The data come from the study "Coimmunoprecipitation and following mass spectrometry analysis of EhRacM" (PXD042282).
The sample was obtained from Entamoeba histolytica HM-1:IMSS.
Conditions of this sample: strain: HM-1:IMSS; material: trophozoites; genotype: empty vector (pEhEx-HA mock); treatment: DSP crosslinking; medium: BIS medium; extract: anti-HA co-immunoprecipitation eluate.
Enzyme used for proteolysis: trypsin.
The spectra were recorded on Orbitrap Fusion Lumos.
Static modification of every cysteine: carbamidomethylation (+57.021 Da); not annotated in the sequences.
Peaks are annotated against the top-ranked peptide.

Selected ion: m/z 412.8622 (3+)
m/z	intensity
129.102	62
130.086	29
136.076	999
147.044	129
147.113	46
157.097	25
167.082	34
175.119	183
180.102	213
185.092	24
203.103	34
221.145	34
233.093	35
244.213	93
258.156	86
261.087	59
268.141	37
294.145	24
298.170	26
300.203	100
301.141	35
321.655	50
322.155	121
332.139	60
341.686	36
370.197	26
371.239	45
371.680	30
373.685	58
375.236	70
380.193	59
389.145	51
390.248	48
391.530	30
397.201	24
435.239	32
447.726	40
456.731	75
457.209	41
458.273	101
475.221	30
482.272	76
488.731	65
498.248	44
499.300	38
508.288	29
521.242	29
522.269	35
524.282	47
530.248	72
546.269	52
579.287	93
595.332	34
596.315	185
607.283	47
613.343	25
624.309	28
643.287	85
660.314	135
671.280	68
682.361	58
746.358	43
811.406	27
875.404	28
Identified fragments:
* 175.119 = y1 +R
* 375.236 = y3 +SL
* 522.269 = y4 +M[Oxidation]
* 746.358 = y6 +SH
* 373.685 = y6^2
* 875.404 = y7 +E
* 488.731 = y8^2 +T
* 458.273 = y4-CH4SO
* 595.332 = y5-CH4SO
* 321.655 = y5-NH3^2
* 682.361 = y6-CH4SO
* 341.686 = y6-CH4SO^2
* 811.406 = y7-CH4SO
* 456.731 = y8-CH4SO^2
* 391.530 = precursor-CH4SO^3
Assignment: LM[Oxidation]TESHM[Oxidation]SLR (prob. 90%)
PTMs: oxidation on M2 and oxidation on M7; Explained intensity: 19%; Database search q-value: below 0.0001; Observed mass: 1235.565 Da; Stretches of unproven order: L1-M2, S5-H6, S8-L9